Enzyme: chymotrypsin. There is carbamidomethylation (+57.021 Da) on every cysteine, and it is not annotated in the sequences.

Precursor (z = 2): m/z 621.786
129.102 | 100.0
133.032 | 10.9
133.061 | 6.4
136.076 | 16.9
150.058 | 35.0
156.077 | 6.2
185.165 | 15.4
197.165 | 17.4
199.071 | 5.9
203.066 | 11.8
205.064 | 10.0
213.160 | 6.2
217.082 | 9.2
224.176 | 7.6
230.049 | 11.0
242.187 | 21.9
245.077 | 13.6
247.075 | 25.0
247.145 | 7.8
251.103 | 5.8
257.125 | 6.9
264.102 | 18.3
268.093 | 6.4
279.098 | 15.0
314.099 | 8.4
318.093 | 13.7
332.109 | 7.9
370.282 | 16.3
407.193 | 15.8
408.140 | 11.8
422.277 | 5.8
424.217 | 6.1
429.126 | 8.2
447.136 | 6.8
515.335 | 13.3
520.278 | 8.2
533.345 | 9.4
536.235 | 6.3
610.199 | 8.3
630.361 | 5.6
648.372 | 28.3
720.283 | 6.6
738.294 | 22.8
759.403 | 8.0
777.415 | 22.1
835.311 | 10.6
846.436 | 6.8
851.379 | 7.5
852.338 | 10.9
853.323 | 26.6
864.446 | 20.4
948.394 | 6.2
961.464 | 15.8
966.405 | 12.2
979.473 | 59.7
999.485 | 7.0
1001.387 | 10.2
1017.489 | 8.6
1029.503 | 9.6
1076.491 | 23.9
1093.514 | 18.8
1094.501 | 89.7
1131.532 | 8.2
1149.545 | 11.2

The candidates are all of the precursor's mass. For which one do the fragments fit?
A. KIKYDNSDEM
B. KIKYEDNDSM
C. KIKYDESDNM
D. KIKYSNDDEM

Candidate C: KIKYDESDNM.

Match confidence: very high
Marked peaks:
136.076 Y immonium
150.058 y(1)
224.176 b(2)-H2O
242.187 b(2)
247.075 y(2)-NH3
264.102 y(2)
314.099 int DES-H2O
332.109 int DES
370.282 b(3)
407.193 int KYD
408.140 int YDE
424.217 b(7)-NH3^2+
447.136 int DESD
515.335 b(4)-H2O
520.278 int IKYD
533.345 b(4)
536.235 int KYDE
630.361 b(5)-H2O
648.372 b(5)
759.403 b(6)-H2O
777.415 b(6)
846.436 b(7)-H2O
864.446 b(7)
961.464 b(8)-H2O
979.473 b(8)
1001.387 y(8)
1076.491 b(9)-NH3
1093.514 b(9)